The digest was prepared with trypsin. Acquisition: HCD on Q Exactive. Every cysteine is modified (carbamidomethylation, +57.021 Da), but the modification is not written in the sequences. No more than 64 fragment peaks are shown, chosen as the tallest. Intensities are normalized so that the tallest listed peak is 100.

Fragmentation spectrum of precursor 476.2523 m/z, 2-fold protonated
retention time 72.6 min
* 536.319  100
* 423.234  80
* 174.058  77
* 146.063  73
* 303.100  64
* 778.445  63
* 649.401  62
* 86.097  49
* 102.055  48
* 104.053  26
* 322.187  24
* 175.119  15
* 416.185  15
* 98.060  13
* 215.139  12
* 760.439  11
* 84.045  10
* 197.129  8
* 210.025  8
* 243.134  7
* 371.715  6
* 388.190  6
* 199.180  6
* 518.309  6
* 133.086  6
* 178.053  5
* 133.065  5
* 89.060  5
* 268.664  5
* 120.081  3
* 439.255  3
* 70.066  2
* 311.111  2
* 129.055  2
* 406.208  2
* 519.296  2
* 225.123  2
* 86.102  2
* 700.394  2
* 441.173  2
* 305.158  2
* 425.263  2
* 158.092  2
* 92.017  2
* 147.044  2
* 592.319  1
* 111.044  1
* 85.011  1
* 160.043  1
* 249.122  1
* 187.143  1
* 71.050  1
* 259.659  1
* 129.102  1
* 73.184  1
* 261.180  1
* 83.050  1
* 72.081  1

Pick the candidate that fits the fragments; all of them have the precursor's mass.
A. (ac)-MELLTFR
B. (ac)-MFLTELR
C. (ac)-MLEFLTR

Answer: A
For the b and y ions, the match counts are 10 for A, 3 for B and 6 for C.

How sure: 99%
Fragment matches: y4 (536.319) | y3 (423.234) | b1 (174.058) | a1 (146.063) | b2 (303.100) | y6 (778.445) | y5 (649.401) | Imm-L/I (86.097) | Imm-E (102.055) | Imm-M (104.053) | y2 (322.187) | y1 (175.119) | b3 (416.185) | int. LT (215.139) | y6-H2O (760.439) | Imm-E-H2O (84.045) | int. LT-H2O (197.129) | int. EL (243.134) | a3 (388.190) | y4-H2O (518.309) | y4(2+) (268.664) | Imm-F (120.081) | y3-NH3 (406.208) | y4-NH3 (519.296) | int. EL-H2O (225.123) | y2-NH3 (305.158) | y1-NH3 (158.092) | int. TF (249.122) | int. LT-CO (187.143) | y4-H2O(2+) (259.659)